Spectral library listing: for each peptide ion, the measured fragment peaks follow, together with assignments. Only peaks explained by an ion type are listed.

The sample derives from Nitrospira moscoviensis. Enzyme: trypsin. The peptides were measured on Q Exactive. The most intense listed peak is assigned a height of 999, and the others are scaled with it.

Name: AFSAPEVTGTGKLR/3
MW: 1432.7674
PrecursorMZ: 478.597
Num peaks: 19
102.06 111 Imm-E
120.08 999 Imm-F
131.08 69 internal-SA-CO
159.08 38 internal-SA
173.13 38 internal-VT-CO
175.12 170 y_1
191.12 373 a_2
199.11 167 internal-PE-CO
201.12 42 internal-VT
219.11 97 b_2
227.10 324 internal-PE
288.13 69 b_3-H2O
306.15 44 b_3
326.17 102 internal-PEV
529.31 101 y_10++
631.39 131 y_6
732.44 244 y_7
831.51 128 y_8
960.54 63 y_9
Confidence: high